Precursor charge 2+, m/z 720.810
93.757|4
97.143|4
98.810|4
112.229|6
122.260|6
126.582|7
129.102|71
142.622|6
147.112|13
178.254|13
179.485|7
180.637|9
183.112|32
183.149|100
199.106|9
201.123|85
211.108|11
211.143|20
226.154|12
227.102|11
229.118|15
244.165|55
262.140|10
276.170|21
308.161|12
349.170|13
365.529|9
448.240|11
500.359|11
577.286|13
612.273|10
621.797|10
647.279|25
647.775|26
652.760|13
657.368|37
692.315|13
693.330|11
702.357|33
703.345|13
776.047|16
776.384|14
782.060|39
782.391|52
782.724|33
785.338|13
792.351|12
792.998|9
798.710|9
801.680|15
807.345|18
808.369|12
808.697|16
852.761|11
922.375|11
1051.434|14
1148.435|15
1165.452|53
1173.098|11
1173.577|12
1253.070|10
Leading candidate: FKNEDN[Deamidated]DEVSDK
Confidence: 98%
Mods: deamidation on N6 | Elemental formula: C59H89N15O27 | Calculated mass: 1439.6052 Da | Share of listed intensity explained: 26% | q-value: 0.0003 | Measured neutral mass: 1439.605 Da
Explained peaks:
93.757|4 <n/a>
97.143|4 <n/a>
98.810|4 <n/a>
112.229|6 <n/a>
122.260|6 <n/a>
126.582|7 <n/a>
129.102|71 <y1-H2O>
142.622|6 <n/a>
147.112|13 <y1>
178.254|13 <n/a>
179.485|7 <n/a>
180.637|9 <n/a>
183.112|32 <n/a>
183.149|100 <n/a>
199.106|9 <n/a>
201.123|85 <n/a>
211.108|11 <n/a>
211.143|20 <n/a>
226.154|12 <n/a>
227.102|11 <n/a>
229.118|15 <n/a>
244.165|55 <n/a>
262.140|10 <y2>
276.170|21 <b2>
308.161|12 <n/a>
349.170|13 <y3>
365.529|9 <n/a>
448.240|11 <y4>
500.359|11 <n/a>
577.286|13 <y5>
612.273|10 <n/a>
621.797|10 <n/a>
647.279|25 <y11++>
647.775|26 <y11++ 13C>
652.760|13 <n/a>
657.368|37 <n/a>
692.315|13 <y6>
693.330|11 <n/a>
702.357|33 <n/a>
703.345|13 <n/a>
776.047|16 <n/a>
776.384|14 <n/a>
782.060|39 <n/a>
782.391|52 <n/a>
782.724|33 <n/a>
785.338|13 <n/a>
792.351|12 <n/a>
792.998|9 <n/a>
798.710|9 <n/a>
801.680|15 <n/a>
807.345|18 <y7>
808.369|12 <n/a>
808.697|16 <n/a>
852.761|11 <n/a>
922.375|11 <y8>
1051.434|14 <n/a>
1148.435|15 <y10-NH3>
1165.452|53 <y10>
1173.098|11 <n/a>
1173.577|12 <n/a>
1253.070|10 <n/a>

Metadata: Recorded for this sample: organism: Saccharomyces cerevisiae. The peptides result from digestion with trypsin. The data were collected using HCD fragmentation.